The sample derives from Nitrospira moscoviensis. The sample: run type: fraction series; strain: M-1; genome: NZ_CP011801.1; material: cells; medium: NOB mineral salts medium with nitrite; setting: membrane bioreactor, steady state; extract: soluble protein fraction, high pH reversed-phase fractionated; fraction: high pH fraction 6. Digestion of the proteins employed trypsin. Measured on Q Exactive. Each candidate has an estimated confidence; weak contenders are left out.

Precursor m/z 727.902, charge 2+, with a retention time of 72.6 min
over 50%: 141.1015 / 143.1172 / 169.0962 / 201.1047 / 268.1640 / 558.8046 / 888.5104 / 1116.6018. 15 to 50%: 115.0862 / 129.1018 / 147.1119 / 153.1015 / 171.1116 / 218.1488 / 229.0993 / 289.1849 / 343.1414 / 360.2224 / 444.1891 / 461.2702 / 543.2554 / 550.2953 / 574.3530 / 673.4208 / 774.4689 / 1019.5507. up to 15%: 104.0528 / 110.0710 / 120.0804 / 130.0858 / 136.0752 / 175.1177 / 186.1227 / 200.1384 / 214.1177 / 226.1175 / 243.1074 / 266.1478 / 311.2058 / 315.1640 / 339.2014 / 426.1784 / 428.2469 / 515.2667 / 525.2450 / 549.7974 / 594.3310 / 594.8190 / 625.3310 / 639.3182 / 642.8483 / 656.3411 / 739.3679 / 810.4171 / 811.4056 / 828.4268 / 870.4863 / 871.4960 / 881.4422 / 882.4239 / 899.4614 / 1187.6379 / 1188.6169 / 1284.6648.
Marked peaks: 104.0528 = Imm-M | 129.1018 = y1-H2O | 130.0858 = y1-NH3 | 141.1015 = internal-PA-CO | 143.1172 = a2 | 147.1119 = y1 | 153.1015 = b2-H2O | 169.0962 = internal-PA | 171.1116 = b2 | 200.1384 = y2-H2O | 201.1047 = internal-PM-CO | 214.1177 = internal-AAA | 218.1488 = y2 | 229.0993 = internal-PM | 266.1478 = internal-PAP | 268.1640 = b3 | 289.1849 = y3 | 311.2058 = a4 | 315.1640 = internal-NTV | 339.2014 = b4 | 343.1414 = internal-PMN | 360.2224 = y4 | 428.2469 = internal-NTVL | 444.1891 = internal-PMNT | 461.2702 = y5 | 543.2554 = internal-PMNTV | 549.7974 = y11-H2O^2+ | 550.2953 = y11-NH3^2+ | 558.8046 = y11^2+ | 574.3530 = y6 | 642.8483 = y13^2+ | 656.3411 = internal-PMNTVL | 673.4208 = y7 | 774.4689 = y8 | 881.4422 = b9 | 888.5104 = y9 | 1019.5507 = y10 | 1116.6018 = y11 | 1187.6379 = y12
Suggested sequence: GLPAPMNTVLTAAAK
How sure: 0.99
Monoisotopic mass: 1453.7963 Da | Backbone bonds with an ion: 13 of 14 | Source protein: Plastocyanin-like domain-containing protein (NITMOv2_3660, A0A0K2GHG0) | Residues: 853-867 | Taxon: Nitrospira moscoviensis